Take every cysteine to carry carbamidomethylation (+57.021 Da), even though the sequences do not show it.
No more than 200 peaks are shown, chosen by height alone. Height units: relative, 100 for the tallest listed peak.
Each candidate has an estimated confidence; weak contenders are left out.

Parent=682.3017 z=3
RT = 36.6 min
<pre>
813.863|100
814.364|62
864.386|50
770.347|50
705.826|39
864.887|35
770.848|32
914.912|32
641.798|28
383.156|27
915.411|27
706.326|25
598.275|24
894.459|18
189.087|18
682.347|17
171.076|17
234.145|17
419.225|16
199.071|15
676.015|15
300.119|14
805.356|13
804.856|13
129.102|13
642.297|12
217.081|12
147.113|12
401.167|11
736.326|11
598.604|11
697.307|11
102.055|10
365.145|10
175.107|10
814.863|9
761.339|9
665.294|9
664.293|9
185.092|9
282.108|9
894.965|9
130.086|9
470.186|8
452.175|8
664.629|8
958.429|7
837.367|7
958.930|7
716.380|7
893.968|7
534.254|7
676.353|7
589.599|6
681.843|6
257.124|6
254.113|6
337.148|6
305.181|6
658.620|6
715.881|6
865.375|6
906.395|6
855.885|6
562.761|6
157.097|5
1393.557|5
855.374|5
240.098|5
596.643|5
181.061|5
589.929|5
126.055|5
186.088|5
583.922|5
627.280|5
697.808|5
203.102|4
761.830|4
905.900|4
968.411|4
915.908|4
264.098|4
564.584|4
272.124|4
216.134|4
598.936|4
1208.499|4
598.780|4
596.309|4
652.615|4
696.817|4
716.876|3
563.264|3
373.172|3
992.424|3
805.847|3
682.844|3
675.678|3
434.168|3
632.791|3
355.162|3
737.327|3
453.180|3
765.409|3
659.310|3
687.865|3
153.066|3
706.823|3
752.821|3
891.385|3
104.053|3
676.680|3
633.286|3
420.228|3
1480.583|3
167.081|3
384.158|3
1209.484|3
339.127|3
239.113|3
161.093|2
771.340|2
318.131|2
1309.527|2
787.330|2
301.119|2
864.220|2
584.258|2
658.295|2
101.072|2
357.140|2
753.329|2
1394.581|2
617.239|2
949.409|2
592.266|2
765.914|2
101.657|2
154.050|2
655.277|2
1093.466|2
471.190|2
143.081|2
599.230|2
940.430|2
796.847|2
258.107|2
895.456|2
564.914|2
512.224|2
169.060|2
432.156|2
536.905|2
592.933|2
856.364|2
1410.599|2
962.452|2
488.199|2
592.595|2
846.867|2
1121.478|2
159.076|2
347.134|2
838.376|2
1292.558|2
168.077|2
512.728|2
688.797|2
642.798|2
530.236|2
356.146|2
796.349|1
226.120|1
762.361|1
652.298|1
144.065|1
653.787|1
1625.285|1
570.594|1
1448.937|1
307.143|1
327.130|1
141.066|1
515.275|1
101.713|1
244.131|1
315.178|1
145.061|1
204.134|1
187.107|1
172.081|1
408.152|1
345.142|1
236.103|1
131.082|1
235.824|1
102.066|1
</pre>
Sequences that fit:
  ESTTSEQSARMTAMDNASK - high
Calculated mass: 2043.8837 Da | Precursor error: -0.2 ppm | Bonds covered: 18 of 18 | Protein match: ATP synthase F(1) complex subunit gamma, mitochondrial (ATP5F1C, P36542) | Residues: 244-262 | Organism: Homo sapiens | Precursor neutral mass: 2043.883 Da | Residues whose order the peaks leave open: none
Marked peaks:
  813.86 y15(2+)
  814.36 y15(2+) iso1
  864.39 y16(2+)
  770.35 y14(2+)
  705.83 y13(2+)
  864.89 y16(2+) iso1
  770.85 y14(2+) iso1
  914.91 y17(2+)
  641.80 y12(2+)
  915.41 y17(2+) iso1
  706.33 y13(2+) iso1
  598.28 y11(2+)
  189.09 a2
  234.15 y2
  419.23 y4
  199.07 b2-H2O
  300.12 b3-H2O
  805.36 y15-H2O(2+) iso1
  804.86 y15-H2O(2+)
  129.10 y1-H2O
  642.30 y12(2+) iso1
  217.08 b2
  147.11 y1
  401.17 b4-H2O
  736.33 y7
  697.31 y13-NH3(2+)
  102.06 a1
  175.11 TT-CO internal
  814.86 y15(2+) iso2
  761.34 y14-H2O(2+)
  665.29 y6
  185.09 TT-H2O internal
  130.09 y1-NH3
  958.43 y18(2+)
  837.37 y8
  958.93 y18(2+) iso1
  534.25 y5
  305.18 y3
  906.40 y17-H2O(2+) iso1
  562.76 y10(2+)
  855.37 y16-H2O(2+)
  240.10 EQ-H2O internal
  186.09 NA internal
  697.81 y13-NH3(2+) iso1
  203.10 TT internal
  761.83 y14-NH3(2+)
  905.90 y17-H2O(2+)
  968.41 y9
  915.91 y17(2+) iso2
  216.13 y2-H2O
  598.78 y11(2+) iso1
  696.82 y13-H2O(2+)
  563.26 y10(2+) iso1
  632.79 y12-H2O(2+)
  737.33 y7 iso1
  706.82 y13(2+) iso2
  104.05 imm. M
  420.23 y4 iso1
  318.13 b3
  301.12 b3-H2O iso1
  101.07 imm. Q
  617.24 b6-H2O
  949.41 y18-H2O(2+)
  655.28 b12(2+)
  258.11 EQ internal
  432.16 AMDN internal
  488.20 b5-H2O
  159.08 SA internal
  838.38 y8 iso1
  1292.56 b12-NH3
  642.80 y12(2+) iso2
  530.24 b10-H2O(2+)
  327.13 SEQ-H2O internal
  141.07 SA-H2O internal
  315.18 SAR internal
  345.14 SEQ internal
  131.08 SA-CO internal

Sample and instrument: The material is from Homo sapiens. The digest was prepared with trypsin. The method of fragmentation was HCD.